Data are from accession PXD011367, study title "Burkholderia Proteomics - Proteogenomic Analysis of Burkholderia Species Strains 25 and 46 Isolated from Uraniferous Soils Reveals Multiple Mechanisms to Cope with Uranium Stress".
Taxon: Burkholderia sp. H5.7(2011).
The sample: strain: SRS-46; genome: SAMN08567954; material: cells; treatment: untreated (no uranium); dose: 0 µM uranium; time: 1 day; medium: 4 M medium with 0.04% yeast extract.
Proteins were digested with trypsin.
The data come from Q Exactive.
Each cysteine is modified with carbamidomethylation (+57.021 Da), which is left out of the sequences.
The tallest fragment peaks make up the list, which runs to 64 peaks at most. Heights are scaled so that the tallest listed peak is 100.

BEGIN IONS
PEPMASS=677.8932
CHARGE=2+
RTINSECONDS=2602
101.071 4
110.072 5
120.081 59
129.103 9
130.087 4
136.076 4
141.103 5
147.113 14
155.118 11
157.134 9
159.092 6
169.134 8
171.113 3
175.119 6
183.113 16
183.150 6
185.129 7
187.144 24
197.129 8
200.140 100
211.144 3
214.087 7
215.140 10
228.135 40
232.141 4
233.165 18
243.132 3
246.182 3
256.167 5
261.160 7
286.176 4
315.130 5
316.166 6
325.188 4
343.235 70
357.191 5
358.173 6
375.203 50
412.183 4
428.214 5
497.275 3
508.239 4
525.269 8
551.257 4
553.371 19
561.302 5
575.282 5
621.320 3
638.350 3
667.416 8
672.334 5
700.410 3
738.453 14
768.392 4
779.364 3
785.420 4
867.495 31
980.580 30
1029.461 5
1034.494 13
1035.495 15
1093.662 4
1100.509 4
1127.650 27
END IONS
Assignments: 200.140 a(2), 343.235 y(3), 120.081 Imm-F, 375.203 b(3), 228.135 b(2), 867.495 y(8), 980.580 y(9), 1127.650 y(10), 553.371 y(5), 233.165 internal LF-CO, 147.113 y(1), 738.453 y(7), 129.103 y(1)-H2O, 197.129 internal PV, 667.416 y(6), 169.134 internal PV-CO, 261.160 internal LF, 183.150 internal PI-CO, 358.173 b(3)-NH3, 428.214 internal IEAN, 357.191 b(3)-H2O, 315.130 internal EAN, 412.183 internal EANP, 130.087 y(1)-NH3, 325.188 internal NPI, 211.144 internal PI, 246.182 y(2)
Ranked matches: {"NLFIEANPIPVK": "99%"}
Modified residues: none
Molecular formula: C64H103N15O17
Bonds covered: 9 of 11
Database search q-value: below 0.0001